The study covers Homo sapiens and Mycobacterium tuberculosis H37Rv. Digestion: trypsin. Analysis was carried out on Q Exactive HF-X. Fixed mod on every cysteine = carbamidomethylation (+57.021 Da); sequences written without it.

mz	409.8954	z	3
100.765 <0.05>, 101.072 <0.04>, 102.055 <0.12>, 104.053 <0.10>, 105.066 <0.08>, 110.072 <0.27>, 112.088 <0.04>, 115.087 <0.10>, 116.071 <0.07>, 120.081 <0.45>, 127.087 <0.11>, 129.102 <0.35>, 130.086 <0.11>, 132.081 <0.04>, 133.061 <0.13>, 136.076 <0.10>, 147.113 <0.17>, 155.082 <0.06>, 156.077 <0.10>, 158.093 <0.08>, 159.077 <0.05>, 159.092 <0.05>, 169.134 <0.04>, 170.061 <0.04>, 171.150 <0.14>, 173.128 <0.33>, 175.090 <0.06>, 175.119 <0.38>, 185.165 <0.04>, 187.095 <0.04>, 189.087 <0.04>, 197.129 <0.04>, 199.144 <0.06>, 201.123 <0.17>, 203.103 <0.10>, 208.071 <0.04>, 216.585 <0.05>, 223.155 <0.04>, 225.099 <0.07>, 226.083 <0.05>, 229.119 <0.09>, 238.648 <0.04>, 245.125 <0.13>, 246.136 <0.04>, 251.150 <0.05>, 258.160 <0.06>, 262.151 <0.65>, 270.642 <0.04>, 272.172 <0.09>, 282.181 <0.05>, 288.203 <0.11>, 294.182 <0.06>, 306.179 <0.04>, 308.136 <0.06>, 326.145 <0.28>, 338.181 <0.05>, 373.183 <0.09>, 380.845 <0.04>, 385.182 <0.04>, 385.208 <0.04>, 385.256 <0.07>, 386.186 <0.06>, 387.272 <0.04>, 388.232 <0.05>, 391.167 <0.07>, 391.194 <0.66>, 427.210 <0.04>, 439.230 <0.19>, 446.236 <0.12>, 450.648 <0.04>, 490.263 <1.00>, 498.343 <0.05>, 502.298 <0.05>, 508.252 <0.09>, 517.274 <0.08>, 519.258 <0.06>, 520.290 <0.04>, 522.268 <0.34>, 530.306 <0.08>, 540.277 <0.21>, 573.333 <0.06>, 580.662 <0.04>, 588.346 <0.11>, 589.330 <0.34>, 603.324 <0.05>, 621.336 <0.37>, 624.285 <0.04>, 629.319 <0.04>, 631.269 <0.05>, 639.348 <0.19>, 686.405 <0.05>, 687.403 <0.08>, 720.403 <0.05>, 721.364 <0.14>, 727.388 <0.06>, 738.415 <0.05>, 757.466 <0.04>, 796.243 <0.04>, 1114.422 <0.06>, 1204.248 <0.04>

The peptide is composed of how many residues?
11 residues long.

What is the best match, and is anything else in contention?
1) TSHITVVVESR 99%

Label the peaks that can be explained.
102.055	E immonium
110.072	H immonium
112.088	R-17 immonium
158.093	y1-17
171.150	internal VV-28
173.128	internal TV-28
175.119	y1
187.095	y3-18(2+)
189.087	b2
199.144	internal VV
201.123	internal TV
223.155	internal HI-28
225.099	internal SH
229.119	internal VE
245.125	y2-17
251.150	internal HI
262.151	y2
270.642	b5(2+)
308.136	b3-18
326.145	b3
338.181	internal SHI
373.183	y3-18
391.194	y3
439.230	b4
490.263	y4
522.268	b5-18
540.277	b5
589.330	y5
621.336	b6-18
639.348	b6
720.403	b7-18
738.415	b7

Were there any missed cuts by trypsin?
Missed cleavages: none.

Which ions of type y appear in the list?
y1, y2, y3, y4 and y5.